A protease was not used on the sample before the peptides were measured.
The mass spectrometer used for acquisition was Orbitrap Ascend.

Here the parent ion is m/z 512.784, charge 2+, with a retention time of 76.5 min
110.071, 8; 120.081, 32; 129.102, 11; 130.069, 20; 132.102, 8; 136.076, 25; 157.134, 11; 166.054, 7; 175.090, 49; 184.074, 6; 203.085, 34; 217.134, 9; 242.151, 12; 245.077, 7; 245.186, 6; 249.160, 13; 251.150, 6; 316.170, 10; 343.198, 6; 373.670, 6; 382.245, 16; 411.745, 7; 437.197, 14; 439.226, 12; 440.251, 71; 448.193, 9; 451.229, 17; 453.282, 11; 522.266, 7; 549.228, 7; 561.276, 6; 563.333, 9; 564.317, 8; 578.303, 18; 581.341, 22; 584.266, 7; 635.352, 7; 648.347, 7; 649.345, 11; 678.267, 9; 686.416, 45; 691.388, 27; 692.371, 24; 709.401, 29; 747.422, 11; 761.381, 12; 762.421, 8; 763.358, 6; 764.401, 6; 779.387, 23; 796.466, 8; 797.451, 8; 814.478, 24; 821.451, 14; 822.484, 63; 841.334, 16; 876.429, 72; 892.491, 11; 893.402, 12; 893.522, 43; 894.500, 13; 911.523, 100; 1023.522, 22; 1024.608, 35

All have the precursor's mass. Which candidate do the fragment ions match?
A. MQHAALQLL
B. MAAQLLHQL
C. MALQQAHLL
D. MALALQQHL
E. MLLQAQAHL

Best fit: C
Matched b and y ions per candidate: 3 for A, 5 for B, 11 for C, 7 for D and 2 for E.

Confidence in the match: 99%
Peak annotations: 110.071 -> H immonium | 132.102 -> y1 | 175.090 -> a2 | 203.085 -> b2 | 245.186 -> y2 | 316.170 -> b3 | 382.245 -> y3 | 411.745 -> y7²⁺ | 453.282 -> y4 | 564.317 -> y5-NH3 | 581.341 -> y5 | 692.371 -> y6-NH3 | 709.401 -> y6 | 763.358 -> b7-NH3 | 822.484 -> y7 | 893.522 -> y8
Another precursor seems to contribute: FPMAHPPNL, charge 2, m/z 512.26; its peaks: 343.198 -> y3 | 440.251 -> y4 | 584.266 -> b5 | 648.347 -> y6 | 779.387 -> y7